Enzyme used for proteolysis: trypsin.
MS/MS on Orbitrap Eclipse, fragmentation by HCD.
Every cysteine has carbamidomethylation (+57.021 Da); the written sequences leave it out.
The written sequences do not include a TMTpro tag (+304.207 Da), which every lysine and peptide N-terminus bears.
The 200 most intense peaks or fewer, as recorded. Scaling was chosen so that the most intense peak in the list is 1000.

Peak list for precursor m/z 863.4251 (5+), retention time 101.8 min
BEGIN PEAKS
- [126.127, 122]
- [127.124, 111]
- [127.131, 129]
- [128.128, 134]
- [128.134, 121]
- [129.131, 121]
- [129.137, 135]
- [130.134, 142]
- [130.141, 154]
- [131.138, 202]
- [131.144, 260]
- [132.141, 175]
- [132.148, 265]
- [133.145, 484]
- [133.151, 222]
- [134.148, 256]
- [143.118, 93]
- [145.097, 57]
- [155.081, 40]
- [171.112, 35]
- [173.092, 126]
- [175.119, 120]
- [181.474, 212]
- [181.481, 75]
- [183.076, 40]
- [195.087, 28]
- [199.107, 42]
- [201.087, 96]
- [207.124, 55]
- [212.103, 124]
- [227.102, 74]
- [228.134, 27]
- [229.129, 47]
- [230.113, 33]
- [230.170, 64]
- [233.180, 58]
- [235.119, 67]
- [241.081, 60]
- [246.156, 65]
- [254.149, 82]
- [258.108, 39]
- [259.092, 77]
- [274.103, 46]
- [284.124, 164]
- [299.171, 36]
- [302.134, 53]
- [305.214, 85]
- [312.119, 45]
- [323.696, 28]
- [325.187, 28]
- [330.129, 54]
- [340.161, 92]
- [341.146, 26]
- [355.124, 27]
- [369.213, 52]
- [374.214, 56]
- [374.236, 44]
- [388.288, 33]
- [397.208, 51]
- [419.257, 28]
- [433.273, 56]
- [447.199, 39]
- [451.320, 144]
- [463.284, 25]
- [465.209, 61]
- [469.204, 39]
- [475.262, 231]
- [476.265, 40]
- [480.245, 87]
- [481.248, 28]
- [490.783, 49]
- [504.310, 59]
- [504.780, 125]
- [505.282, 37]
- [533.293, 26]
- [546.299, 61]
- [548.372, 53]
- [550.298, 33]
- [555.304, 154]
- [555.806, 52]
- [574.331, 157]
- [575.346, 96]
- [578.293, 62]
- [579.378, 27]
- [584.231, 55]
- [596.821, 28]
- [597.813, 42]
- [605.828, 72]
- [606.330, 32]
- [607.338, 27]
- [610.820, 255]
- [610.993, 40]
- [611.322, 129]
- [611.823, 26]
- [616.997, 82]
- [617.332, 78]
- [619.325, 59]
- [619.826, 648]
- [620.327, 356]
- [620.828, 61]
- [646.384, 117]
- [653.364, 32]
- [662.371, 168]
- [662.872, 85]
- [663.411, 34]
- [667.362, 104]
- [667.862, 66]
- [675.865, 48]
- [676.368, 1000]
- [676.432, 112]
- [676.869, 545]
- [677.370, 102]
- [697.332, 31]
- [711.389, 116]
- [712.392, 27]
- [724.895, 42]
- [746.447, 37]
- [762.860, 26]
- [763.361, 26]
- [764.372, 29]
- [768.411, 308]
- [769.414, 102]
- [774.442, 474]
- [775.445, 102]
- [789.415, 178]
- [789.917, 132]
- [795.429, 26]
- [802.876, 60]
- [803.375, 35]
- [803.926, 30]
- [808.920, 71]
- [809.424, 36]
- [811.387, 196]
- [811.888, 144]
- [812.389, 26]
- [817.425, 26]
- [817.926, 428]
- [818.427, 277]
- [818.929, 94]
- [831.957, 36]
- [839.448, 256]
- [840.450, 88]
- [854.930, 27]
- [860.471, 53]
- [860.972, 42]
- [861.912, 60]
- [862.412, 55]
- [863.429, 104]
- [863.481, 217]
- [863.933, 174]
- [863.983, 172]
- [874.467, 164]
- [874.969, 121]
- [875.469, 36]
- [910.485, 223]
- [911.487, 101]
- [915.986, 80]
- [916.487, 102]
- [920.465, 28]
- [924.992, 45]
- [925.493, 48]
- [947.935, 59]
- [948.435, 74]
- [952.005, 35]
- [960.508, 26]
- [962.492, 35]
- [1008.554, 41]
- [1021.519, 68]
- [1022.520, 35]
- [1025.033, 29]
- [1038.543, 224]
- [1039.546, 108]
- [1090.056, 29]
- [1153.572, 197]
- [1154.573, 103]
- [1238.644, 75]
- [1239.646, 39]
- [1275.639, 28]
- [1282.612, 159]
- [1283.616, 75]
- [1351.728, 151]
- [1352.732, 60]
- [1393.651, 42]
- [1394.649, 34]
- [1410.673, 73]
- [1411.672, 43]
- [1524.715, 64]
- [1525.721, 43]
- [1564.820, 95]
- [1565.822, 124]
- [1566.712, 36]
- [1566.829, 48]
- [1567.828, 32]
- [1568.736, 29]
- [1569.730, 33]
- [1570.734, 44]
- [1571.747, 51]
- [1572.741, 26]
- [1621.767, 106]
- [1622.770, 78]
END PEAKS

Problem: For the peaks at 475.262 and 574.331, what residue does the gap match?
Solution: The spacing of 99.069 matches valine (V), whose residue mass is 99.068.

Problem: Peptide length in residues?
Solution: 39 residues long.

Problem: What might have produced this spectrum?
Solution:
#1 QAAAQPHTEIPEGITAEEAGIGDTPNQEDQAAGHVTQAR 99%

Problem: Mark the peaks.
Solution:
175.12: y1
246.16: y2
374.21: y3
475.26: y4
574.33: y5
711.39: y6
768.41: y7
839.45: y8
910.49: y9
1038.54: y10
1153.57: y11
1282.61: y12
1410.67: y13
1524.72: y14
762.86: y14(2+)
1621.77: y15
811.39: y15(2+)
947.94: y18(2+)
433.27: b1
504.31: b2
575.35: b3
646.38: b4
774.44: b5
1008.55: b7
504.78: b7(2+)
555.30: b8(2+)
1238.64: b9
619.83: b9(2+)
1351.73: b10
676.37: b10(2+)
724.90: b11(2+)
789.42: b12(2+)
817.93: b13(2+)
874.47: b14(2+)
924.99: b15(2+)
960.51: b16(2+)
1025.03: b17(2+)
229.13: y2-NH3
1021.52: y10-NH3
1393.65: y13-NH3
697.33: y13-NH3(2+)
802.88: y15-NH3(2+)
546.30: b8-H2O(2+)
610.82: b9-H2O(2+)
667.36: b10-H2O(2+)
808.92: b13-H2O(2+)
915.99: b15-H2O(2+)
916.49: b15-NH3(2+)
952.01: b16-NH3(2+)
746.45: a5
863.43: p(5+)
143.12: GI-CO internal
145.10: TA-CO internal
155.08: TA-H2O internal
171.11: GI internal
173.09: TA internal
183.08: AE-H2O internal
195.09: GH internal
199.11: TP internal
201.09: AE internal
207.12: PH-CO internal
212.10: PN internal
227.10: PE internal
228.13: GIG internal
230.11: TQ internal
235.12: PH internal
241.08: EE-H2O internal
258.11: QE internal
259.09: EE internal
274.10: GDT internal
284.12: PEG internal
299.17: AGIG internal
302.13: TAE internal
312.12: AEE-H2O internal
330.13: AEE internal
340.16: PNQ internal
397.21: IPEG internal
465.21: PHTE internal
469.20: PNQE internal
578.29: PHTEI internal
584.23: PNQED internal
305.21: cleaved tag
126.13: reporter ion
127.12: reporter ion
127.13: reporter ion
128.13: reporter ion
128.13: reporter ion
129.13: reporter ion
129.14: reporter ion
130.13: reporter ion
130.14: reporter ion
131.14: reporter ion
131.14: reporter ion
132.14: reporter ion
132.15: reporter ion
133.15: reporter ion
133.15: reporter ion
134.15: reporter ion
476.27: y4+i
505.28: b7(2+)+i
555.81: b8(2+)+i
611.32: b9-H2O(2+)+i
611.82: b9-H2O(2+)+2i
620.33: b9(2+)+i
620.83: b9(2+)+2i
667.86: b10-H2O(2+)+i
676.87: b10(2+)+i
677.37: b10(2+)+2i
712.39: y6+i
763.36: y14(2+)+i
769.41: y7+i
775.45: b5+i
789.92: b12(2+)+i
803.38: y15-NH3(2+)+i
809.42: b13-H2O(2+)+i
811.89: y15(2+)+i
812.39: y15(2+)+2i
818.43: b13(2+)+i
818.93: b13(2+)+2i
840.45: y8+i
874.97: b14(2+)+i
875.47: b14(2+)+2i
911.49: y9+i
925.49: b15(2+)+i
948.44: y18(2+)+i
1022.52: y10-NH3+i
1039.55: y10+i
1154.57: y11+i
1239.65: b9+i
1283.62: y12+i
1352.73: b10+i
1394.65: y13-NH3+i
1411.67: y13+i
1525.72: y14+i
1622.77: y15+i